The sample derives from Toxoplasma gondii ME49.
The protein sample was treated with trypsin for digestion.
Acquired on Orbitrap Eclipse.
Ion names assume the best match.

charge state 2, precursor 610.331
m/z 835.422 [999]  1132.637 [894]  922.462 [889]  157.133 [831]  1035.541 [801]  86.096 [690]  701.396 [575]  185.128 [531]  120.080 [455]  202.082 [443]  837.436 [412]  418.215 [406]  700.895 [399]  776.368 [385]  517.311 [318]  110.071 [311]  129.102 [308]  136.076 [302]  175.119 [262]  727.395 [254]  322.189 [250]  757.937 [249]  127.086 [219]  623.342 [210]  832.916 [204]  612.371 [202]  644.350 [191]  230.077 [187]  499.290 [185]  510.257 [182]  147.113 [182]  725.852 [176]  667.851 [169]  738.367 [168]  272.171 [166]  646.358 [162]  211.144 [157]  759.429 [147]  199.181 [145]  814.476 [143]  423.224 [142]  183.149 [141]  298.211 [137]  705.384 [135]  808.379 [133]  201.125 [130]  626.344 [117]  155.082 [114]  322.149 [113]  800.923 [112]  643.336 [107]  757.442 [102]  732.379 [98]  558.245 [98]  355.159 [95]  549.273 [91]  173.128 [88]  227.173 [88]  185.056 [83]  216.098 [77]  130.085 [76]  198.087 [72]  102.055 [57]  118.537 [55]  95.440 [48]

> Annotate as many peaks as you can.
147.11: y1 +K
423.22: y3 +FE
510.26: y4 +S
623.34: y5 +L
738.37: y6 +D
835.42: y7 +P
418.22: y7^2+
922.46: y8 +S
1035.54: y9 +L
185.13: b2 +AI
298.21: b3 +L
129.10: y1-H2O
130.09: y1-NH3
157.13: a2
173.13: internal LS-CO
201.13: internal LS
86.10: L/I immonium
102.06: E immonium
120.08: F immonium

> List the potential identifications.
AILSPDLSFEK
Match probability: 0.99
Not ruled out: -

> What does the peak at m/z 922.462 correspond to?
Ion: y8. m/z: 922.462. Corresponds to the last 8 residues (SPDLSFEK), charge 1+.

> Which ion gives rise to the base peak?
m/z 835.422 is labelled y7, which refers to the last 7 residues (PDLSFEK), charge 1+.

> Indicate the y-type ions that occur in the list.
y1, y3, y4, y5, y6, y7, y8 and y9.

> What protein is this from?
Carbonyl reductase 1, putative (TGME49_290890, S8F089), residues 256 to 266.